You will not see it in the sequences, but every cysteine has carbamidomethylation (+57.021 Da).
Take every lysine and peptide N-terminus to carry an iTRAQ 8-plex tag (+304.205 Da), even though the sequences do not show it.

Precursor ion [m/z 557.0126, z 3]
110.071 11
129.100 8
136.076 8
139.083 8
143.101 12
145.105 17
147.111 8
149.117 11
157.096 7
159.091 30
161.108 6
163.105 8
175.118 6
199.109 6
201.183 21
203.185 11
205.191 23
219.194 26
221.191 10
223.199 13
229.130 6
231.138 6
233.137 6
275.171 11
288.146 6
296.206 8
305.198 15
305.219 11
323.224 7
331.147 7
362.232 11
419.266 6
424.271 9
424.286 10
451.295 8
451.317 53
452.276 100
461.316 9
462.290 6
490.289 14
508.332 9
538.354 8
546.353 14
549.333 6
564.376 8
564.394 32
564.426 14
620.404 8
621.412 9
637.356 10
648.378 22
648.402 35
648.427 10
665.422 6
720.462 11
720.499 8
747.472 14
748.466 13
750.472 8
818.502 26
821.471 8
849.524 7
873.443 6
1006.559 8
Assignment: FPVVAMGVLK (99%)
Formula: C65[13C]14H133N17[15N]2O17S
Mass error: -5.9 ppm
Intensity explained: 35%
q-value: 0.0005
Protein match: Negative elongation factor complex member C/D (NELFCD, A0ABI7WAB9)
Observed mass: 1668.016 Da
Peak labels:
110.071 11 none
129.100 8 none
136.076 8 none
139.083 8 none
143.101 12 none
145.105 17 none
147.111 8 none
149.117 11 none
157.096 7 none
159.091 30 none
161.108 6 none
163.105 8 none
175.118 6 none
199.109 6 none
201.183 21 none
203.185 11 none
205.191 23 none
219.194 26 none
221.191 10 none
223.199 13 none
229.130 6 none
231.138 6 none
233.137 6 none
275.171 11 none
288.146 6 none
296.206 8 none
305.198 15 none
305.219 11 none
323.224 7 none
331.147 7 none
362.232 11 none
419.266 6 none
424.271 9 none
424.286 10 a1
451.295 8 none
451.317 53 y1
452.276 100 b1
461.316 9 none
462.290 6 none
490.289 14 none
508.332 9 none
538.354 8 none
546.353 14 none
549.333 6 b2
564.376 8 none
564.394 32 y2
564.426 14 none
620.404 8 a3
621.412 9 none
637.356 10 none
648.378 22 none
648.402 35 b3
648.427 10 none
665.422 6 none
720.462 11 none
720.499 8 y4
747.472 14 b4
748.466 13 none
750.472 8 none
818.502 26 b5
821.471 8 none
849.524 7 none
873.443 6 none
1006.559 8 b7

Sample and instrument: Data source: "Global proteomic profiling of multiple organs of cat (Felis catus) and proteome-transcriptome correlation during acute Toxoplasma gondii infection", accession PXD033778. The biological source of the sample is Felis catus. Conditions of this sample: time: 7 days post-infection. Digested with trypsin. The spectra were recorded on TripleTOF 5600.